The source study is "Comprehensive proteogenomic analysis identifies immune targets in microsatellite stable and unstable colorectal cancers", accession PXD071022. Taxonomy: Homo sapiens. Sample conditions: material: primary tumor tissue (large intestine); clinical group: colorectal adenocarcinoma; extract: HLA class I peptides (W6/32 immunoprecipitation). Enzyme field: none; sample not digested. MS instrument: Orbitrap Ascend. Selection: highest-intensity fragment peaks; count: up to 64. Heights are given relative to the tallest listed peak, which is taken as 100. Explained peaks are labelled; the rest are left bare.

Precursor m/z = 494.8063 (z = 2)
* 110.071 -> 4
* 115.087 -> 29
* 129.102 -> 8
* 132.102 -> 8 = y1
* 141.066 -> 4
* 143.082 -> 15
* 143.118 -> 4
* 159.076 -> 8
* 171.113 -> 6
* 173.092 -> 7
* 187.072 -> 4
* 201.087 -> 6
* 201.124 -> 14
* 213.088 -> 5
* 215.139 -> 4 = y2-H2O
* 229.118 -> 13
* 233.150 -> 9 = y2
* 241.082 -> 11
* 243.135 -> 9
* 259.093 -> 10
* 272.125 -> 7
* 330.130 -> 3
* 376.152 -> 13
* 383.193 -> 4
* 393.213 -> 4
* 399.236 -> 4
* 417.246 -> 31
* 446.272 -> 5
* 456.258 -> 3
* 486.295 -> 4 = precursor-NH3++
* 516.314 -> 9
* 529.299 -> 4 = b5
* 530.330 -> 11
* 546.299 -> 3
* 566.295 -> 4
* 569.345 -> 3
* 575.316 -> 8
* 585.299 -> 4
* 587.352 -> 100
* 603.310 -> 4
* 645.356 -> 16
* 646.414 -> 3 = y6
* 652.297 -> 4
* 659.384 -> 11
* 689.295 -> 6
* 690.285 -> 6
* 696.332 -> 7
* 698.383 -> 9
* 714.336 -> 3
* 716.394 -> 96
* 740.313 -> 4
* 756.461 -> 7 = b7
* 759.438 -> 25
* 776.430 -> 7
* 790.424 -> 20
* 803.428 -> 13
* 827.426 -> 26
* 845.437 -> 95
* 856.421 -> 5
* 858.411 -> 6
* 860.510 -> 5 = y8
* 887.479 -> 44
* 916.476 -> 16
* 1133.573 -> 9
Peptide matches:
#1 KDVSVKVTL (probable)
Modifications: none | Theoretical neutral mass: 987.5964 Da | Explained intensity: 5% | Backbone bonds with an ion: 5 of 8 | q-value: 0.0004 | Source protein: Synaptotagmin-13 (SYT13, Q7L8C5) | Measured neutral mass: 987.598 Da | Order not fixed by the main ion series: D2-V3, S4-V5, K6-V7
Looks chimeric with: AAEEGLREL (2+), giving b2 (143.082) | b3 (272.125) | y3 (417.246) | y4 (530.330) | y5 (587.352) | y6 (716.394) | y7 (845.437) | b8 (856.421) | y8 (916.476)